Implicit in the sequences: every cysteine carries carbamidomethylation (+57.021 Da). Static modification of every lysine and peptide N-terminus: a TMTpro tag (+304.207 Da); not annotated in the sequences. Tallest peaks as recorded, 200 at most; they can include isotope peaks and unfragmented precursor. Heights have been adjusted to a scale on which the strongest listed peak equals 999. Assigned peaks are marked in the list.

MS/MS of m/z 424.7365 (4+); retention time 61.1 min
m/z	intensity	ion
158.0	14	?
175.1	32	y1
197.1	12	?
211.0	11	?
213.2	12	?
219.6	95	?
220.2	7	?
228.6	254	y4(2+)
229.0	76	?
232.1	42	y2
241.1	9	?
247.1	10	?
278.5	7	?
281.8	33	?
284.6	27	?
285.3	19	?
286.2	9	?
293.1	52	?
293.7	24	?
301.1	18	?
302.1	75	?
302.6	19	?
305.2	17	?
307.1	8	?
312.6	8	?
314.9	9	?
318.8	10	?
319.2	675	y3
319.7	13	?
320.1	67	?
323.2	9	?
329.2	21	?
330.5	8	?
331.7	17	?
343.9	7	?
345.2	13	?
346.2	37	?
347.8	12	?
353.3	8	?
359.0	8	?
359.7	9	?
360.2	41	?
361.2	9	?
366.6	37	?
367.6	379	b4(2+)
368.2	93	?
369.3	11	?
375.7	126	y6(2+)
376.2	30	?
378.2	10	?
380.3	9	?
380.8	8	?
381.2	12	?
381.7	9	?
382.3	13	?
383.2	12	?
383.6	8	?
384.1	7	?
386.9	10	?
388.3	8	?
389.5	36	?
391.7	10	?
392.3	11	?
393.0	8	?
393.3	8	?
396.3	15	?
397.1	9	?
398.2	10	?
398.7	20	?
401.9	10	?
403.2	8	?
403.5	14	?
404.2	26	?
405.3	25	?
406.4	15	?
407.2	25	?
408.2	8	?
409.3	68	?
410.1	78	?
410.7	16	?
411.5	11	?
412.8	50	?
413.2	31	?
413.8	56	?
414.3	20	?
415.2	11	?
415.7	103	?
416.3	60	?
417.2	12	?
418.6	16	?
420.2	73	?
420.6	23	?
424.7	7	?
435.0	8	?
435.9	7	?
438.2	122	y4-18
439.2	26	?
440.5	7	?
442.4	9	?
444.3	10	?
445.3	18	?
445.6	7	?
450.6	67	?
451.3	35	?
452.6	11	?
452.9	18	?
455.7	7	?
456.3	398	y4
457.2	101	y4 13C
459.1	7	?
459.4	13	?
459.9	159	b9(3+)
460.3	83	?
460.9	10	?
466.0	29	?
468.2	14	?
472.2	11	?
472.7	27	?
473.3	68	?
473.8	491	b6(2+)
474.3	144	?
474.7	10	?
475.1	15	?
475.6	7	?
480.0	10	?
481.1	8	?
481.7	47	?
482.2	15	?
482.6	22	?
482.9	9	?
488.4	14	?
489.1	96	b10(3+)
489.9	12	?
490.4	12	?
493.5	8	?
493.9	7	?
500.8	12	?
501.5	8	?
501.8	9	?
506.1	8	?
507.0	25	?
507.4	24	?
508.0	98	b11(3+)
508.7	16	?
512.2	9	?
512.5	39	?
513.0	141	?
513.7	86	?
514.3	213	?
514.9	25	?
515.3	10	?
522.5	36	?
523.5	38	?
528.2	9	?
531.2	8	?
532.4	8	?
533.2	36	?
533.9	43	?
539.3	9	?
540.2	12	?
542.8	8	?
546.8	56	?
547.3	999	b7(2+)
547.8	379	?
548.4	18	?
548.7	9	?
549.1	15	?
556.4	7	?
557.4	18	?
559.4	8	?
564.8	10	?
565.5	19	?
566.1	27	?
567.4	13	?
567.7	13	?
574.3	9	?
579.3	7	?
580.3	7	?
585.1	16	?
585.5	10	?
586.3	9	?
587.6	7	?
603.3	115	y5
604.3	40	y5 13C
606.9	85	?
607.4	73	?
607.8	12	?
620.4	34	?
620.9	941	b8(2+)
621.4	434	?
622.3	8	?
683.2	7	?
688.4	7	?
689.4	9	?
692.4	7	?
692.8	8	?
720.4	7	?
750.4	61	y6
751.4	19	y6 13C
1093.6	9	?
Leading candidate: TRGDLVFFHSGR, near certain
PTMs: only the fixed ones; Formula: C70[13C]7H119N21[15N]2O20; Monoisotopic mass: 1694.9177 Da; Precursor error: -0.5 ppm; Matched intensity: 51%; Backbone bonds with an ion: 7 of 11; Precursor neutral mass: 1694.917 Da; Residues whose order the peaks leave open: T1-D4, L5-V6

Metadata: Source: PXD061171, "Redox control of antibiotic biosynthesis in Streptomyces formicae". organism=Streptomyces formicae. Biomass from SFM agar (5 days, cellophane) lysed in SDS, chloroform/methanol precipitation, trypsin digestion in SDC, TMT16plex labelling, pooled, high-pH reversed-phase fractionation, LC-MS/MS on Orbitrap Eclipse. The proteins were cleaved with trypsin. The measurements used Orbitrap Eclipse as the mass spectrometer and CID for fragmentation. The fragment scans are low resolution (about ±0.5 m/z).